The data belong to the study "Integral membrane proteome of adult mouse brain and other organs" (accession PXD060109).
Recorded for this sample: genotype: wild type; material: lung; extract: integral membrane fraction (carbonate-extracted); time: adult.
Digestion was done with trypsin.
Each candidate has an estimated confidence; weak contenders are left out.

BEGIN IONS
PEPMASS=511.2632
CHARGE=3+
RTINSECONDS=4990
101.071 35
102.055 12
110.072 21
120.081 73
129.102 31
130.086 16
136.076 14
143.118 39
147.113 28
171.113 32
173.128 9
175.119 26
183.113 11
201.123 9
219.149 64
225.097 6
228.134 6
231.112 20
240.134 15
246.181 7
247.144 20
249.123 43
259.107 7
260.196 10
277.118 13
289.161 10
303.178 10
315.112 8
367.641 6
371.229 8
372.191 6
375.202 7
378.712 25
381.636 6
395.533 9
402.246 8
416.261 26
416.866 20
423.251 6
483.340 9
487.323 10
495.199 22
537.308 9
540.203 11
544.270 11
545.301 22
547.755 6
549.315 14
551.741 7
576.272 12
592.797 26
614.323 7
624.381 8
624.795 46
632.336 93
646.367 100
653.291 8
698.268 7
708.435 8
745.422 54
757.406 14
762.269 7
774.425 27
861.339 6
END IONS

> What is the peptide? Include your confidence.
GLLPGC(cam)M(ox)YHVQLK, 99%

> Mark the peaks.
imm Q at 101.071, imm H at 110.072, y1-H2O at 129.102, y1-NH3 at 130.086, imm Y at 136.076, a2 at 143.118, y1 at 147.113, b2 at 171.113, y2 at 260.196, y3-NH3 at 371.229, y10+++ at 416.866, y4 at 487.323, y9-CH4SO++ at 544.270, y8++ at 547.755, y9++ at 576.272, y10-CH4SO++ at 592.797, y5 at 624.381, y10++ at 624.795
Probable co-eluting peptide: FVQPFLNR [z=2] - y1 at 175.119, b2 at 247.144, y2 at 289.161, b3 at 375.202, y3 at 402.246, y4 at 549.315, y5 at 646.367, y6 at 774.425